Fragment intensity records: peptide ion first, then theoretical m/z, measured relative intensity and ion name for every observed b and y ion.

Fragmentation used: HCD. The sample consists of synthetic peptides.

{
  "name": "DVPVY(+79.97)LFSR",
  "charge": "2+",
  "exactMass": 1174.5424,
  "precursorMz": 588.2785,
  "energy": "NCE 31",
  "mz_values": [175.12,215.10,262.15,409.22,432.70,481.23,522.30,765.33,864.40,961.45],
  "intensity_values": [10,20,20,20,20,999,30,180,100,160],
  "ann": ["y1","b2","y2","y3","y6^2","y7^2","y4","y5","y6","y7"]
}

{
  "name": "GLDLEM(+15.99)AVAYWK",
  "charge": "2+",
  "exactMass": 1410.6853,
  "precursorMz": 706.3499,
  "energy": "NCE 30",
  "mz_values": [147.11,171.11,286.14,333.19,399.22,442.72,496.26,507.24,528.27,563.78,567.29,666.36,675.30,737.40,746.34,845.41,884.43,916.44,1013.48,1079.51,1126.56,1241.59],
  "intensity_values": [210,400,999,589,80,30,410,60,70,60,699,280,80,420,100,50,569,50,659,10,180,260],
  "ann": ["y1","b2","b3","y2","b4","y7^2","y3","y8^2","b5","y9^2","y4","y5","b6","y6","b7","b8","y7","b9","y8","b10","y9","y10"]
}

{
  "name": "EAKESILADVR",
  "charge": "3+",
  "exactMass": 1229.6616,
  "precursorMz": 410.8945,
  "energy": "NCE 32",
  "mz_values": [175.12,274.19,287.17,329.18,389.21,458.22,460.25,545.26,573.34,658.34],
  "intensity_values": [120,999,10,20,160,10,320,50,190,40],
  "ann": ["y1","y2","y5^2","b3","y3","b4","y4","b5","y5","b6"]
}

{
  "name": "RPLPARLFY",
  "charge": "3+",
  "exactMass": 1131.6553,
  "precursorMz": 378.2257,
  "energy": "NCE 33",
  "mz_values": [182.08,254.16,329.15,346.22,367.25,402.76,476.30,535.34,598.33,669.37,766.42],
  "intensity_values": [320,859,80,999,609,220,140,120,120,340,430],
  "ann": ["y1","b2","y2","b6^2","b3","b7^2","b8^2","b5","y4","y5","y6"]
}

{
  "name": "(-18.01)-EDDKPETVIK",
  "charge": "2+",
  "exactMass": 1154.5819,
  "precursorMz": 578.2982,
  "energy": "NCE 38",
  "mz_values": [147.11,227.07,260.20,284.12,342.09,343.71,359.27,399.17,407.76,460.31,465.27,470.19,567.24,589.36,686.41,696.28,797.33,814.50,896.40,1009.48],
  "intensity_values": [999,50,490,40,20,40,100,20,60,160,20,120,40,60,559,160,150,10,110,10],
  "ann": ["y1","b2","y2","b5^2","b3","y6^2","y3","b7^2","y7^2","y4","y8^2","b4","b5","y5","y6","b6","b7","y7","b8","b9"]
}

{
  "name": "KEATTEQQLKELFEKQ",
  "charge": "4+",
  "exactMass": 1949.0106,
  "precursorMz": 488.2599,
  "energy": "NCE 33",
  "mz_values": [147.08,258.14,275.17,276.14,329.18,330.66,394.69,397.21,404.21,430.23,458.72,461.26,515.26,517.80,531.28,551.28,579.31,581.83,643.83,645.86,660.32,664.37,700.38,710.38,788.38,793.41,916.44,921.50,1029.52,1034.59],
  "intensity_values": [999,325,697,163,232,46,46,23,488,349,23,232,70,302,488,604,46,232,372,209,302,139,116,70,46,163,46,70,93,46],
  "ann": ["y1","b2","y2","y4^2","b3","b6^2","b7^2","y6^2","y3","b4","b8^2","y7^2","b9^2","y8^2","b5","y4","b10^2","y9^2","b11^2","y10^2","b6","y5","b12^2","y11^2","b7","y6","b8","y7","b9","y8"]
}

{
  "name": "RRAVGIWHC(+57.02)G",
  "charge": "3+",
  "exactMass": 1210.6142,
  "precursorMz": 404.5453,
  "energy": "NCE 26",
  "mz_values": [236.07,270.67,327.21,373.13,420.25,488.78,559.21,653.42,729.31,839.50],
  "intensity_values": [430,10,30,50,180,999,40,30,20,110],
  "ann": ["y2","b5^2","b6^2","y3","b7^2","b8^2","y4","b6","y6","b7"]
}

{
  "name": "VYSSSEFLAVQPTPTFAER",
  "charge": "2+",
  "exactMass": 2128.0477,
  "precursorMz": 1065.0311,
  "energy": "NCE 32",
  "mz_values": [175.12,263.14,304.16,350.17,375.20,522.27,623.31,653.28,720.37,800.35,821.42,913.43,918.47,984.47,1046.53,1083.54,1145.59,1216.63,1329.72,1476.78,1605.83,1692.86,1866.92],
  "intensity_values": [100,50,30,30,50,20,20,40,170,50,80,50,999,70,579,30,440,519,190,120,30,20,10],
  "ann": ["y1","b2","y2","b3","y3","y4","y5","b6","y6","b7","y7","b8","y8","b9","y9","b10","y10","y11","y12","y13","y14","y15","y17"]
}

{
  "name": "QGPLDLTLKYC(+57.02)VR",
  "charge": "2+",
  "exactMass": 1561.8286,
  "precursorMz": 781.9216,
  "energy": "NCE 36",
  "mz_values": [175.12,186.09,274.19,283.14,434.22,470.26,526.80,584.31,597.28,640.86,689.38,717.89,725.38,838.47,939.51,1052.59,1167.62,1280.70,1377.76],
  "intensity_values": [330,80,80,120,180,30,70,40,569,20,140,80,589,589,999,819,579,140,160],
  "ann": ["y1","b2","y2","b3","y3","y7^2","y8^2","y9^2","y4","y10^2","y11^2","y12^2","y5","b8","y7","y8","y9","y10","y11"]
}

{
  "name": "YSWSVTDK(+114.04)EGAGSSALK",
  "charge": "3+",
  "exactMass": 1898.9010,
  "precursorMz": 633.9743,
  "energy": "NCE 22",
  "mz_values": [147.11,251.10,260.20,437.18,524.21,531.28,541.25,562.32,588.80,605.77,623.28,639.32,669.80,688.85,690.38,724.33,732.37,819.42,825.41,868.93,877.41,1061.56,1176.59,1277.63],
  "intensity_values": [80,240,20,50,50,120,30,200,110,60,50,480,30,230,370,30,659,140,999,539,30,30,30,40],
  "ann": ["y1","b2","y2","b3","b4","y10^2","b8^2","y6","y11^2","b9^2","b5","y12^2","b11^2","y13^2","y8","b6","y14^2","y9","y15^2","y16^2","b16^2","y10","y11","y12"]
}

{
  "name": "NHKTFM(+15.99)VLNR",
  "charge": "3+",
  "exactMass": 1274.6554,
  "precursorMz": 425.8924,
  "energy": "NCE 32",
  "mz_values": [175.12,201.63,251.16,252.11,289.16,380.20,398.21,402.25,501.31,512.78,581.31,648.35,775.36,795.42,896.47],
  "intensity_values": [270,30,20,190,340,30,20,999,719,100,20,80,10,30,40],
  "ann": ["y1","y3^2","y4^2","b2","y2","b3","y6^2","y3","y4","y8^2","y9^2","y5","b6","y6","y7"]
}

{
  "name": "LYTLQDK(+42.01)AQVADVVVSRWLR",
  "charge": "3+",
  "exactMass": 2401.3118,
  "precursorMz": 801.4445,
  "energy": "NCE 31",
  "mz_values": [175.12,277.15,378.20,507.81,650.38,714.41,749.93,834.98,892.49,956.52,1013.07,1014.62,1063.59,1145.12],
  "intensity_values": [90,330,220,160,90,190,480,629,879,999,430,110,839,80],
  "ann": ["y1","b2","b3","y8^2","y11^2","y12^2","y13^2","y14^2","y15^2","y16^2","y17^2","y8","y18^2","y19^2"]
}

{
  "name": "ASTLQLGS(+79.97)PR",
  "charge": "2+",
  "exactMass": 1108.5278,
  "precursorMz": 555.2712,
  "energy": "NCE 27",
  "mz_values": [159.08,175.12,260.12,272.17,369.17,373.21,425.71,439.17,476.24,496.19,501.27,519.75,609.28,614.35,737.33,850.42,951.47],
  "intensity_values": [80,60,200,899,120,200,120,140,90,829,180,40,999,80,470,310,150],
  "ann": ["b2","y1","b3","y2","y6^2","b4","y7^2","y3","y8^2","y4","b5","y9^2","y5","b6","y6","y7","y8"]
}